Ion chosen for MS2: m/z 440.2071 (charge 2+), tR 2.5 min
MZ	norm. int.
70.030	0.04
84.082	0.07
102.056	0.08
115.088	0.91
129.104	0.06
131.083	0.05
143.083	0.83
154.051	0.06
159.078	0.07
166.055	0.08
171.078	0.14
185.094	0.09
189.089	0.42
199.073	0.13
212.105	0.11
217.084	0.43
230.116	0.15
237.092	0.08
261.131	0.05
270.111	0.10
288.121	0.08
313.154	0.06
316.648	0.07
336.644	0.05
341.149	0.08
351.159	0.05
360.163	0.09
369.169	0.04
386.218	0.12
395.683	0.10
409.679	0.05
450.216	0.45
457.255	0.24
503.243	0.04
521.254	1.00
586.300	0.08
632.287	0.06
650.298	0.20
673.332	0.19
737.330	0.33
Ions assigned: 166.06 y1 +M[+15.9949]; 237.09 y2 +A; 450.22 y4 +GR; 521.25 y5 +A; 261.13 y5(2+); 650.30 y6 +E; 737.33 y7 +S; 369.17 y7(2+); 143.08 b2 +AA; 230.12 b3 +S; 386.22 y4-CH4SO; 457.26 y5-CH4SO; 586.30 y6-CH4SO; 632.29 y6-H2O; 316.65 y6-H2O(2+); 673.33 y7-CH4SO; 360.16 y7-H2O(2+); 395.68 y8-H2O(2+); 212.11 b3-H2O; 341.15 b4-H2O; 115.09 a2; 131.08 int. AS-CO; 159.08 int. AS; 189.09 int. SE-CO; 199.07 int. SE-H2O; 217.08 int. SE; 270.11 int. ASE-H2O; 288.12 int. ASE; 102.06 imm. E
Shortlist:
1. AASEAGRAM[+15.9949] (prob. 99%)
PTMs: oxidation on M9
Molecular formula: C33H58N12O14S
Calculated mass: 878.3916 Da
Mass error: +9.1 ppm
Matched intensity: 90%
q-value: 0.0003

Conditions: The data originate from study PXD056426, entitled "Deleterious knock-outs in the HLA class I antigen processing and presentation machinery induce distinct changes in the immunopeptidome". Organism: Homo sapiens. Conditions of this sample: strain: HAP1; material: cultured cells; extract: HLA class I immunopeptides (W6/32 immunoprecipitation). No protease step here; the peptides were measured undigested. Fragment spectra were generated by HCD and measured on Q Exactive HF.